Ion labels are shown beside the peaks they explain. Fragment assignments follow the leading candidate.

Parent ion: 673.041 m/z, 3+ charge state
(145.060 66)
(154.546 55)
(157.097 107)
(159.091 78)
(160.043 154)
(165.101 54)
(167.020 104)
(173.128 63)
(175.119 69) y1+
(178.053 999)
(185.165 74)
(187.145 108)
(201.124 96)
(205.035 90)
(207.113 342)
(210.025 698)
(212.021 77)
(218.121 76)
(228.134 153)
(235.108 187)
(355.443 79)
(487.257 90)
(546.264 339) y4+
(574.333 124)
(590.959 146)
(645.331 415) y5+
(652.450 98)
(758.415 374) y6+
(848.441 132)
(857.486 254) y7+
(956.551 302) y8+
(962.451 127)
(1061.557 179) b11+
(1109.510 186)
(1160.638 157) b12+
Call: GGSGSYPIKTIVVLVQENR (confidence 90%)
Elemental formula: C89H149N25O28
Calculated monoisotopic mass: 2016.1004 Da
Intensity explained: 31%
Bond coverage: 6 of 18
Order not fixed by the main ion series: G1-I11, Q16-N18

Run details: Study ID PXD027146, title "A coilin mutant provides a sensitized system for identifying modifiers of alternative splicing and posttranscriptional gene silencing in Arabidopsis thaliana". This sample is of Arabidopsis thaliana origin. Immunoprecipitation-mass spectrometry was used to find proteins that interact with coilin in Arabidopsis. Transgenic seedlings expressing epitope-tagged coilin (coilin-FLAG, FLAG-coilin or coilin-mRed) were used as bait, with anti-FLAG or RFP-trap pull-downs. Sample conditions: strain: Col-0; material: seedlings; time: 2 weeks old. Proteins were proteolysed with trypsin. Precursors were fragmented using HCD; instrument: Q Exactive.